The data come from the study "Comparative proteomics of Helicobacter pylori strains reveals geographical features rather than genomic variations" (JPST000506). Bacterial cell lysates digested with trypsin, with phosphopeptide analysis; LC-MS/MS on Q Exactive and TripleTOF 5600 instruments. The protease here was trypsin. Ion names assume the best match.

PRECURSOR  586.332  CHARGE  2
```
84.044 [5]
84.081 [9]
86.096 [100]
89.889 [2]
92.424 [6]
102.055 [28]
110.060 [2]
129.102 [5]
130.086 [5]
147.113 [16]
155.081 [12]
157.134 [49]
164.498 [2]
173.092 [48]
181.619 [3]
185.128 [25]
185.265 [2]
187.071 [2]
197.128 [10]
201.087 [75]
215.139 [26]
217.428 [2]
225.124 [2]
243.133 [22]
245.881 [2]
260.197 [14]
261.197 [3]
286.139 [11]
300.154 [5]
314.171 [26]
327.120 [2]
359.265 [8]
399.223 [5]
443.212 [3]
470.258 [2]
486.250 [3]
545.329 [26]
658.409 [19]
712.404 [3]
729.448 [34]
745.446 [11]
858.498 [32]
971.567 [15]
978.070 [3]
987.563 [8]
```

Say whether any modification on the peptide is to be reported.
No, nothing to report.

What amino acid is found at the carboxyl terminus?
Lysine [K].

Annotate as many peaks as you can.
84.044 -> imm. E-H2O, 84.081 -> imm. K-NH3, 86.096 -> imm. L/I, 102.055 -> imm. E, 129.102 -> y1-H2O, 130.086 -> y1-NH3, 147.113 -> y1, 157.134 -> internal AL-CO, 173.092 -> a2, 185.128 -> internal AL, 187.071 -> internal GE, 201.087 -> b2, 215.139 -> internal EL-CO, 225.124 -> internal EL-H2O, 243.133 -> internal EL, 260.197 -> y2, 286.139 -> internal GEV, 300.154 -> internal LGE, 314.171 -> b3, 359.265 -> y3, 399.223 -> internal LGEV, 443.212 -> b4, 545.329 -> y5, 658.409 -> y6, 729.448 -> y7, 858.498 -> y8, 971.567 -> y9

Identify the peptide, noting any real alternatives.
#1 AELEALGEVLK (99%)

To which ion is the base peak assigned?
m/z 86.096 is imm. L/I: the immonium ion of leucine or isoleucine.